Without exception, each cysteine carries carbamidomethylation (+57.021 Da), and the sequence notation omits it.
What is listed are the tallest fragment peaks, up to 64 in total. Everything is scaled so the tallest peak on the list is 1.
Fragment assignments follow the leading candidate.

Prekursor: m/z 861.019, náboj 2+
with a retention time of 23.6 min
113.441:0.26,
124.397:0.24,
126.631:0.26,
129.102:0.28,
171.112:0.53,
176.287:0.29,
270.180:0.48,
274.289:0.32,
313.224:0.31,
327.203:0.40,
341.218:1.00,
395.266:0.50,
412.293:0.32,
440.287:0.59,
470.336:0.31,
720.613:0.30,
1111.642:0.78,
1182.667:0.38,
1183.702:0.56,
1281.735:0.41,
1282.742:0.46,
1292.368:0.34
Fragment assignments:
341.218  b4
1111.642  y11
440.287  b5
171.112  b2
270.180  VIG internal
1282.742  y13 iso1
1281.735  y13
327.203  GVVA internal
1182.667  y12
412.293  a5
470.336  y4
313.224  a4
129.102  y1-H2O
Assignment: AVIGVVAGGGVNEKPILK, fairly confident
Mods: none
Chemical formula: C78H137N21O22
Intensity explained: 67%
Bonds covered: 6 of 17
Protein's organism: Anncaliia algerae

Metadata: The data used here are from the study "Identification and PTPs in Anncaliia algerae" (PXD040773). Origin (species): Anncaliia algerae. The protease used was trypsin. Acquisition: HCD on Q Exactive HF.